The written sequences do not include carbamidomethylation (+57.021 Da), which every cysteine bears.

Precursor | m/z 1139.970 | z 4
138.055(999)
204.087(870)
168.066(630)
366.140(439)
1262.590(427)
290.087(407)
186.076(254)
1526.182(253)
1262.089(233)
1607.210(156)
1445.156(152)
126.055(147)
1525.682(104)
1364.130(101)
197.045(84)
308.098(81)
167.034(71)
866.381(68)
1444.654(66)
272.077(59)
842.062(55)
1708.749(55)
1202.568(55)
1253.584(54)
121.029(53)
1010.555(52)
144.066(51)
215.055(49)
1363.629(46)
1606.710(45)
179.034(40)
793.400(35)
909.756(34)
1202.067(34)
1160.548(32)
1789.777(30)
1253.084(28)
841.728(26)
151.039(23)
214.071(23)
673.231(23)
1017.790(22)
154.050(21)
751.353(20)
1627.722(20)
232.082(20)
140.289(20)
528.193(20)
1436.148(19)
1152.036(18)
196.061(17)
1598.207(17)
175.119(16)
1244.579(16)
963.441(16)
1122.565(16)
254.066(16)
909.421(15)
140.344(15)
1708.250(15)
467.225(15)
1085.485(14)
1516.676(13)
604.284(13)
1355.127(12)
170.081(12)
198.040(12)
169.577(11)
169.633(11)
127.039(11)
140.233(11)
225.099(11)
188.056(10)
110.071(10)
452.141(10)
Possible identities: unassigned
Observed mass: 4555.851 Da

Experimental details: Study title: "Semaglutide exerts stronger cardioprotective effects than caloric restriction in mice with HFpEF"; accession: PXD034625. The material is from Mus musculus. The sample: material: blood plasma. Peptides were produced with trypsin as the protease. The technique used to fragment the peptides was HCD.